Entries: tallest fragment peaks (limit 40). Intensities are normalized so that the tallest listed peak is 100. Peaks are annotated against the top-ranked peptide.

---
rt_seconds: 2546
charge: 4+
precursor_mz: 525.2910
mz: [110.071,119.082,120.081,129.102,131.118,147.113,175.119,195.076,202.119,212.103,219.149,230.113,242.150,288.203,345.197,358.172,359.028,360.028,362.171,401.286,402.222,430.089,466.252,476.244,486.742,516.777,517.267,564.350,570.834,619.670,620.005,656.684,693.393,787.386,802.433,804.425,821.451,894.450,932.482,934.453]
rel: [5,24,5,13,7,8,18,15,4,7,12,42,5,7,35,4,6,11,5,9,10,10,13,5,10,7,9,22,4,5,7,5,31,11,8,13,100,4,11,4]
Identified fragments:
147.113: y1 +K
802.433: y8
570.834: y11²⁺ +PLK
619.670: y19³⁺
242.150: b2 +LQ
129.102: y1-H2O
110.071: immonium H
620.005: y19³⁺ 13C
Candidate: LQGTHGVHGAPLKADDIAAVK
Certainty: 0.60
Likely co-fragmented peptide: TQQEYLLR, 2+, precursor 525.78. Ions: y1 175.119, b2 230.113, y2 288.203, b3 358.172, y3 401.286, y4 564.350, y5 693.393, y6 821.451

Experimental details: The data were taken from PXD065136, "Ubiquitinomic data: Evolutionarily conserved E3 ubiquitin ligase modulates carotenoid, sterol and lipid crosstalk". Biological source: Phaffia rhodozyma. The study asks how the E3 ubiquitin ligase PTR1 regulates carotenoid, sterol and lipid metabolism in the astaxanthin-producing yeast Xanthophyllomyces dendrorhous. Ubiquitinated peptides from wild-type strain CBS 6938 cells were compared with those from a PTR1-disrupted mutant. Sample details: strain: CBS 6938; material: cells; time: 12 h culture; extract: K-ε-GG ubiquitin remnant peptide enrichment. Protein cleavage by trypsin. Instrument: Q Exactive HF-X, HCD.